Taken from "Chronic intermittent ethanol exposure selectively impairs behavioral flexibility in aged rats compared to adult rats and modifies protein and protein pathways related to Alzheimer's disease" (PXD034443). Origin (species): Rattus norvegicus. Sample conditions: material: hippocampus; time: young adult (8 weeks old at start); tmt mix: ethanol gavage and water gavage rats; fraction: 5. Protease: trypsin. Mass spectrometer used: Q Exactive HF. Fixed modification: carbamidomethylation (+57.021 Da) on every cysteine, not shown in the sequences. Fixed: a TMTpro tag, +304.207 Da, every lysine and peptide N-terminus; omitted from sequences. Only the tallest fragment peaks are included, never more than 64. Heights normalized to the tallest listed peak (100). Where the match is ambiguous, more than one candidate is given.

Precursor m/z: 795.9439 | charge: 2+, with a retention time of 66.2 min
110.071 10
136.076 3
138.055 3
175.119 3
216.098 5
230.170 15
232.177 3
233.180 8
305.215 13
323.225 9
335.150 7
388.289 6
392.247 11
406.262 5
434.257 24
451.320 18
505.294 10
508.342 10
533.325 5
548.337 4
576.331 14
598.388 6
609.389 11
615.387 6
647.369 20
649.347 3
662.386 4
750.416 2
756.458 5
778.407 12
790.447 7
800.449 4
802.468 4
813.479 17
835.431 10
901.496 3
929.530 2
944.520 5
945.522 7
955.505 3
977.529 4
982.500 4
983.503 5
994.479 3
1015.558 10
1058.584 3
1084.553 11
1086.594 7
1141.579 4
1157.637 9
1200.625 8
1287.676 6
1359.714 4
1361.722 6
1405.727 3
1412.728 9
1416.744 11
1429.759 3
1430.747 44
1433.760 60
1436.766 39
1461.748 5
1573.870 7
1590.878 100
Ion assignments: 451.320 = y1 +K; 508.342 = y2 +G; 609.389 = y3 +T; 756.458 = y4 +F; 813.479 = y5 +G; 944.520 = y6 +M; 1015.558 = y7 +A; 1086.594 = y8 +A; 1157.637 = y9 +A; 434.257 = b1 +E; 505.294 = b2 +A; 576.331 = b3 +A; 647.369 = b4 +A; 778.407 = b5 +M; 835.431 = b6 +G; 982.500 = b7 +F; 406.262 = a1; 548.337 = a3; 750.416 = a5; 1590.878 = prec; 305.215 = intact tag
Possible peptides:
1) EAAAMGFTGK, confident, 99%
PTMs: only the fixed ones
Molecular formula: C58[13C]14H117N13[15N]4O20S
Backbone bonds with an ion: 9 of 9
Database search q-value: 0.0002
Protein match: Citramalyl-CoA lyase, mitochondrial (Clybl, Q5I0K3)
Location: 258-267
Taxon: Rattus norvegicus
Residues the ladder does not order: none